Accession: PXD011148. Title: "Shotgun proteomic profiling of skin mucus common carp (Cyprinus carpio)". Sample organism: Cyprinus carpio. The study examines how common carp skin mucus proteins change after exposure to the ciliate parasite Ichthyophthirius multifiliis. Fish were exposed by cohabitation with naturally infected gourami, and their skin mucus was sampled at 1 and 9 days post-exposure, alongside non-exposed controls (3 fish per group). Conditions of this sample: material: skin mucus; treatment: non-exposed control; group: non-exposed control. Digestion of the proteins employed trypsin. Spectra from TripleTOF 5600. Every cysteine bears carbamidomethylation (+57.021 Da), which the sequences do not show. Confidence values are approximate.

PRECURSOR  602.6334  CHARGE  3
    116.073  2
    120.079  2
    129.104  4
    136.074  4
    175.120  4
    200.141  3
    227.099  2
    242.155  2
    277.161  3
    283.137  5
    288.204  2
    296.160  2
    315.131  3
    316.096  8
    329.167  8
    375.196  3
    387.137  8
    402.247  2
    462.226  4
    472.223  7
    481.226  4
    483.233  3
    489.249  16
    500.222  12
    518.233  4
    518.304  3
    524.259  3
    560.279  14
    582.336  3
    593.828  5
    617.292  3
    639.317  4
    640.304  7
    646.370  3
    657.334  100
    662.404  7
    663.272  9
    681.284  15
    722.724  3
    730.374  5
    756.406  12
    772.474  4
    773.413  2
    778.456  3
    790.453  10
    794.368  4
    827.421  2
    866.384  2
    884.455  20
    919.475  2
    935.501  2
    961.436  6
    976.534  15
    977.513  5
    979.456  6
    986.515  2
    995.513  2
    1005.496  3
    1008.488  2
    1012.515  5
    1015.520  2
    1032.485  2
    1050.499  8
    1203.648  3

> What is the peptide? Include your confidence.
EGM[Oxidation]ALYLQGAVPANAER [99%]

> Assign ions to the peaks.
y6 657.334; y9 884.455; y4 489.249; b6 681.284; y5 560.279; b5-H2O 500.222; y7 756.406; b6-H2O 663.272; b4-H2O 387.137; y6^2 329.167; b3-H2O 316.096; b10 1050.499; y6-NH3 640.304; y4-NH3 472.223; b9-H2O 961.436; b9 979.456; y10 1012.515; b7-CH4SO 730.374; Y immonium 136.074; y1 175.120; b7 794.368; b5 518.233; y6-H2O 639.317; y3 375.196; int NAE 315.131; b6-CH4SO 617.292; b10-H2O 1032.485; y8 827.421

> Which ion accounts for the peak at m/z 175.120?
Peak at m/z 175.120, assigned y1: the last residue (R), charge 1+.

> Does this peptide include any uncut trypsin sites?
No.

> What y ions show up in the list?
y1, y3, y4, y5, y6, y7, y8, y9 and y10.